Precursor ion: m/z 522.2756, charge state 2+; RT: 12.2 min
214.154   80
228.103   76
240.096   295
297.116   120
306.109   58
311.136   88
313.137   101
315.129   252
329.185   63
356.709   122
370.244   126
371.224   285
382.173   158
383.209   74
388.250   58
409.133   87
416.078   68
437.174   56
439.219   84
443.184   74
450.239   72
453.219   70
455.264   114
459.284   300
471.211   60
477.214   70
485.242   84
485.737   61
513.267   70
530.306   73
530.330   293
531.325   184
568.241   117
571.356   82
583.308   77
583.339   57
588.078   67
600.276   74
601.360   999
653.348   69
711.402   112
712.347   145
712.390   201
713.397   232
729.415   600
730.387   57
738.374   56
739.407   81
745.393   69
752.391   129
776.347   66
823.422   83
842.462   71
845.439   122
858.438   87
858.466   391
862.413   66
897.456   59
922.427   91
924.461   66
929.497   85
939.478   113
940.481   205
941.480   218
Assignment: NAEQAAAQLK [0.99]
PTMs: none; Bond coverage: 8 of 9; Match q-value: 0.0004; Observed mass: 1042.537 Da; Residues the ladder does not order: Q8-L9
Ions assigned:
214.154   80 none
228.103   76 none
240.096   295 none
297.116   120 b3-H2O
306.109   58 none
311.136   88 none
313.137   101 none
315.129   252 b3
329.185   63 none
356.709   122 y7-NH3(2+)
370.244   126 y3-H2O
371.224   285 y3-NH3
382.173   158 none
383.209   74 none
388.250   58 y3
409.133   87 none
416.078   68 none
437.174   56 none
439.219   84 none
443.184   74 b4
450.239   72 none
453.219   70 none
455.264   114 none
459.284   300 y4
471.211   60 none
477.214   70 none
485.242   84 none
485.737   61 none
513.267   70 precursor-H2O(2+)
530.306   73 none
530.330   293 y5
531.325   184 none
568.241   117 b6-NH3
571.356   82 none
583.308   77 none
583.339   57 none
588.078   67 none
600.276   74 none
601.360   999 y6
653.348   69 none
711.402   112 none
712.347   145 none
712.390   201 y7-NH3
713.397   232 none
729.415   600 y7
730.387   57 none
738.374   56 none
739.407   81 none
745.393   69 none
752.391   129 none
776.347   66 none
823.422   83 none
842.462   71 none
845.439   122 none
858.438   87 none
858.466   391 y8
862.413   66 none
897.456   59 b9
922.427   91 none
924.461   66 none
929.497   85 y9
939.478   113 none
940.481   205 none
941.480   218 none

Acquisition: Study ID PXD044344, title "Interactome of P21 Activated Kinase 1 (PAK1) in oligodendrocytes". The sample was obtained from Rattus norvegicus. Sample details: material: primary oligodendrocyte culture cells; treatment: anti-PAK1 immunoprecipitation; time: 4 days in vitro; extract: PAK1 immunoprecipitate, in-gel trypsin digest. Cleavage enzyme: trypsin. Spectra from timsTOF Pro.